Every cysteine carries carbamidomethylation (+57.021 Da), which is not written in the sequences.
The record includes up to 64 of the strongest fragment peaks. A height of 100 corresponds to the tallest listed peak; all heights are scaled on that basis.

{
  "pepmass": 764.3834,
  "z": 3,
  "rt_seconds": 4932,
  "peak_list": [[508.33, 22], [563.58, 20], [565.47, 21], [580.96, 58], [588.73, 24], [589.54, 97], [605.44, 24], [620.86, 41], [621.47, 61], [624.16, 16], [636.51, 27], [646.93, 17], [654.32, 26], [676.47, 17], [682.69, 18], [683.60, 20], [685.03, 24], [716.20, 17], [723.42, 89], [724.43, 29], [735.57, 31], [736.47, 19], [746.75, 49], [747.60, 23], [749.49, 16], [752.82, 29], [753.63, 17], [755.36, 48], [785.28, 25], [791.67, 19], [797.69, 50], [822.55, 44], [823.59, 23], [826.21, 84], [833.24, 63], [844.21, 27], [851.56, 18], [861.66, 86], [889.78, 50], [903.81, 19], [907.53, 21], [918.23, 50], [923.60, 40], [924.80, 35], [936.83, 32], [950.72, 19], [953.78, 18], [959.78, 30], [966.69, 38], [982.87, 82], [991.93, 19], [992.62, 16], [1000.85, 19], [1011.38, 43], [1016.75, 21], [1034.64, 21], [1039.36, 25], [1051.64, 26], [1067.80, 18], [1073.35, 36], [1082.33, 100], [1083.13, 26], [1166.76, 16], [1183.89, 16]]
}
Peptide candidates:
1. KYQGKPFEFDQTVSFDNLK, very high
Calculated mass: 2290.1270 Da
Bonds covered: 13 of 18
Source protein: Uncharacterized protein (NWMN_0990, A0A0H3K812)
Residues the ladder does not order: G4-K5, P6-F9, F15-D16
Annotated peaks: y18^2 at 1082.33; y6 at 723.42; y7 at 822.55; b10^2 at 620.86; y8 at 923.60; b18^2 at 1073.35; y16^2 at 936.83; b12^2 at 735.57; b16^2 at 959.78; y6 13C at 724.43; y5 at 636.51; y14^2 at 844.21; y9 at 1051.64; b13^2 at 785.28; b11^2 at 685.03; b5 at 605.44; y7 13C at 823.59; b17^2 at 1016.75; b9^2 at 563.58; y17^2 at 1000.85; y10 at 1166.76

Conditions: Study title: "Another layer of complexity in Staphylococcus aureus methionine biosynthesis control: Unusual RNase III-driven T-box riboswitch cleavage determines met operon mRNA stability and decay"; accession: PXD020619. Organism(s): Staphylococcus aureus subsp. aureus str. Newman. The digesting enzyme was trypsin. Fragmentation used: CID. Expect fragment mass errors of up to 0.5 m/z.